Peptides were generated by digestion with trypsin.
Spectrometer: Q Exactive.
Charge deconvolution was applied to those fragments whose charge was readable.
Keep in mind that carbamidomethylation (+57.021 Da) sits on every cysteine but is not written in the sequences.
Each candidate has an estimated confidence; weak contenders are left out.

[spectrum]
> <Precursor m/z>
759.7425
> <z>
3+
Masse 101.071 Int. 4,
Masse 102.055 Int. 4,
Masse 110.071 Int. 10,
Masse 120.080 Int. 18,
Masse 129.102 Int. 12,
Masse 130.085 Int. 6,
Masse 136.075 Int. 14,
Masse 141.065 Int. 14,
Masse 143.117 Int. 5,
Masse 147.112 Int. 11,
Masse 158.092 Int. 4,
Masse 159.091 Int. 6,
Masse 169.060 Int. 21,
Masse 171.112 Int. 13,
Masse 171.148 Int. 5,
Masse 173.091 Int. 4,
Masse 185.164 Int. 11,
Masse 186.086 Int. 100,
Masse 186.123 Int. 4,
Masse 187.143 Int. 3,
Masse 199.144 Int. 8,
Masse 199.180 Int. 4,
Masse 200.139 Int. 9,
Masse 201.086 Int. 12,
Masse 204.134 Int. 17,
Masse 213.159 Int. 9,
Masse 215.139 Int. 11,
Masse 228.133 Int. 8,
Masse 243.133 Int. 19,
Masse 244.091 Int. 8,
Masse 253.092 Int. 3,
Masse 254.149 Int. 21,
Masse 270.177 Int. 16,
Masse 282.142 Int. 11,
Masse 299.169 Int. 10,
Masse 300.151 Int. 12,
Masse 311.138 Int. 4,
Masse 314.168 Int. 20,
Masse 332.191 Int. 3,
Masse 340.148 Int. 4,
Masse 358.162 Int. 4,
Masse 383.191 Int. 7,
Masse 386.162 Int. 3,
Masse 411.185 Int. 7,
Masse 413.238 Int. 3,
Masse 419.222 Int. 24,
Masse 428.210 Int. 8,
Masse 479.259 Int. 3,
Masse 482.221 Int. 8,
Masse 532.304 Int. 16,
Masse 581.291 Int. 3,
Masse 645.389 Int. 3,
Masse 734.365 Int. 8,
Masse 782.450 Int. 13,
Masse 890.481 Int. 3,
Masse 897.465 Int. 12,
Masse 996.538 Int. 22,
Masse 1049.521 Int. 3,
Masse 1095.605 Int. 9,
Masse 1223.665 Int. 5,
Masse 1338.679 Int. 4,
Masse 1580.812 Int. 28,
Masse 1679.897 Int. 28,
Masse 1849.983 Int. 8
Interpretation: ANIEAVVLEDQVVDHILSQGK (near certain, 99%)
Theoretical neutral mass: 2276.2012 Da
Bond coverage: 18 of 20
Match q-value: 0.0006
Residues the ladder does not order: A1-N2, A5-V6
Peak annotations: b2 186.086 | y14 1580.812 | y15 1679.897 | y4 419.222 | y9 996.538 | b2-17 169.060 | int IEA 314.168 | int IE 243.133 | y2 204.134 | int AVV 270.177 | y5 532.304 | y7 782.450 | int AV 171.112 | int EA 201.086 | y8 897.465 | y1-18 129.102 | int EAV 300.151 | int IE-28 215.139 | y1 147.112 | int VL-28 185.164 | b3-17 282.142 | immonium H 110.071 | b3 299.169 | int NI-28 200.139 | y10 1095.605 | int VL 213.159 | int VV 199.144 | y13^2 734.365 | int NI 228.133 | int DQ 244.091 | b4 428.210 | y17 1849.983 | b5-17 482.221 | b4-17 411.185 | y1-17 130.085 | int AV-28 143.117 | int VV-28 171.148 | y11 1223.665 | a2 158.092 | y2-18 186.123 | immonium Q 101.071 | int EA-28 173.091 | immonium E 102.055 | y12 1338.679 | int DH 253.092 | int IEAV 413.238 | y6 645.389 | int DHIL 479.259 | b6-17 581.291 | y3 332.191